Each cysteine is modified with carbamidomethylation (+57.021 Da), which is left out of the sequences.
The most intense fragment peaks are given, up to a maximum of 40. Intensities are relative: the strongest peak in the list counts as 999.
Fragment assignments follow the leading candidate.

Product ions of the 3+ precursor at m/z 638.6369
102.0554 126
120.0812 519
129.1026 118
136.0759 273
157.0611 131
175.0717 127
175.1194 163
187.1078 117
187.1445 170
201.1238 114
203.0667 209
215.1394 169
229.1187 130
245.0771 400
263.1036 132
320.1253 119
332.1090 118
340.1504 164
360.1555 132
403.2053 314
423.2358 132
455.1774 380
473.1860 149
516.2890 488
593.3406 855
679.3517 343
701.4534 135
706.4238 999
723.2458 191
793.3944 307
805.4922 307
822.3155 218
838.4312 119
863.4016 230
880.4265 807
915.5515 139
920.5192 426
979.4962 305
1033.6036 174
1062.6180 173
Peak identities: 175.1194 -> y1; 403.2053 -> y3; 516.2890 -> y4; 679.3517 -> y5; 793.3944 -> y6; 880.4265 -> y7; 979.4962 -> y8; 203.0667 -> b2; 332.1090 -> b3; 723.2458 -> b6; 822.3155 -> b7; 863.4016 -> y7-NH3; 175.0717 -> a2; 187.1078 -> int(VS); 245.0771 -> int(DE); 263.1036 -> int(FD); 102.0554 -> E immonium; 120.0812 -> F immonium; 136.0759 -> Y immonium
Peptide matches:
* SDEEFDVLVSNYINNR, 99%
Mass error: +4.5 ppm
Matched intensity: 51%
Bond coverage: 11 of 15
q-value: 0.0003
From protein: Myosin-2 essential light chain-like (LOC116291873, A0A6P8HQL0)
Protein positions: 122-137
Specificity: one end was not made by the enzyme
Residues the ladder does not order: S1-D2, E4-D6

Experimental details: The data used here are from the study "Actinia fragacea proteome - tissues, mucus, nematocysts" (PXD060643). Sample from Actinia fragacea. Enzyme used for proteolysis: trypsin. Note that the data were acquired on Q Exactive HF with HCD fragmentation.